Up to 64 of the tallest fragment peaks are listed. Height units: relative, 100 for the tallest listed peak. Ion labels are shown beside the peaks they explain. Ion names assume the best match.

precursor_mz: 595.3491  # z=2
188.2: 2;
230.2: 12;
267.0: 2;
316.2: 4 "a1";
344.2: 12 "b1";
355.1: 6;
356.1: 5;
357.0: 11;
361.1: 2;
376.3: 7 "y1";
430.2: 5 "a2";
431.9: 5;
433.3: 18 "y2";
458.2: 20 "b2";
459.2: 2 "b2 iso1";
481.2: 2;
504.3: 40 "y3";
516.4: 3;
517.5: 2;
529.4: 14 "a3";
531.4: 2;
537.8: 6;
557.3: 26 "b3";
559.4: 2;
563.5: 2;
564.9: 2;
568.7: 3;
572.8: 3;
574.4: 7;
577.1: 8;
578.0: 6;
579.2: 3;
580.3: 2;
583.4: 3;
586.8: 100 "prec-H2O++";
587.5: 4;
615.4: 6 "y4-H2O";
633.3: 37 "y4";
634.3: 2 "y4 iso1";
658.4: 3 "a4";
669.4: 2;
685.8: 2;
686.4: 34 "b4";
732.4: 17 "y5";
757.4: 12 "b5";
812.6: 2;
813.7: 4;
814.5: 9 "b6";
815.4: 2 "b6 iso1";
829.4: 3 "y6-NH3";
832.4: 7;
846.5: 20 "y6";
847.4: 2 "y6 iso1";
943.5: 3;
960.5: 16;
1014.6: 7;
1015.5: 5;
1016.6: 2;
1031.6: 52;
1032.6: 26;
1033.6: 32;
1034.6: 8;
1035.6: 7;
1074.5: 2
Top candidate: [TMT6plex]-NNVEAGK[TMT6plex] (almost certain)
PTMs: a TMT 6/10/11-plex tag on the N-terminus and a TMT 6/10/11-plex tag on K7 | Monoisotopic mass: 1188.6868 Da | Error: -2.7 ppm | Bond coverage: 6 of 6 | Protein match: Hydroxymethylglutaryl-CoA synthase, mitochondrial (Hmgcs2, P22791) | Residues: 77-83 | Taxon: Rattus norvegicus | Residues whose order the peaks leave open: none

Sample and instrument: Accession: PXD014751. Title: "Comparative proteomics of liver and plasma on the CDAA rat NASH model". Sample organism: Rattus norvegicus. Sample conditions: strain: Han Wistar (RjHan:WI); time: 12 weeks on diet; diet: CDAA and CSAA animals mixed in one TMT plex. Proteins were subjected to digestion with trypsin. Instrument: Orbitrap Fusion Lumos, CID. Fragment masses are of low resolution, good to about 0.5 m/z.